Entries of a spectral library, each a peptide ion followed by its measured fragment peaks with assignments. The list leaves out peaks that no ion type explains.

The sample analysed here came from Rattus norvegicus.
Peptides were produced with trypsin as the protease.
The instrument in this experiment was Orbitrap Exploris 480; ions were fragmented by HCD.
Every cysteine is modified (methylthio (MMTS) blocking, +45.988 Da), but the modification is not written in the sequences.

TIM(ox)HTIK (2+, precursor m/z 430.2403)
[110.07,23] [imm H] [129.10,19] [y1-H2O+] [130.09,11] [y1-NH3+] [147.11,15] [y1+] [187.14,100] [a2+] [215.14,16] [b2+]
[285.10,6] [int M(ox)H] [379.71,14] [y6++] [498.31,10] [y4+] [581.34,29] [y5-CH4SO+] [600.28,5] [b5+] [645.34,44] [y5+]
[695.36,6] [b6-H2O+] [758.42,5] [y6+]
Reliability: 0.98

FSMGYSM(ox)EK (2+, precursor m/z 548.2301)
[120.08,100] [imm F] [129.10,8] [y1-H2O+] [136.08,16] [imm Y] [147.11,5] [y1+] [193.10,23] [int GY-CO] [207.11,43] [a2+]
[217.10,5] [b2-H2O+] [221.09,9] [int GY] [235.11,23] [b2+] [290.11,5] [int GYS-H2O] [308.12,7] [int GYS] [348.14,4] [b3-H2O+]
[431.18,4] [y7++] [446.23,5] [y4-CH4SO+] [510.22,11] [y4+] [609.29,3] [y5-CH4SO+] [666.31,20] [y6-CH4SO+] [673.28,9] [y5+]
[730.31,44] [y6+] [797.35,21] [y7-CH4SO+] [861.35,28] [y7+] [884.38,14] [y8-CH4SO+] [948.38,24] [y8+]
Reliability: 0.99

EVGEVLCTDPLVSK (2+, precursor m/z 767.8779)
[129.10,8] [y1-H2O+] [147.11,16] [y1+] [185.16,5] [int VL-CO] [187.07,50] [int GE] [201.12,100] [a2+] [211.11,14] [b2-H2O+]
[211.14,5] [int PL] [213.16,5] [int VL] [229.12,22] [b2+] [234.15,18] [y2+] [258.15,7] [a3+] [268.13,7] [b3-H2O+]
[286.14,36] [b3+] [333.21,8] [y3+] [397.17,24] [b4-H2O+] [415.18,23] [b4+] [496.24,12] [b5-H2O+] [514.25,9] [b5+]
[543.35,55] [y5+] [658.38,7] [y6+] [759.43,19] [y7+] [908.42,61] [y8+] [1021.51,79] [y9+] [1120.58,33] [y10+]
[1306.63,27] [y12+]
Reliability: 0.99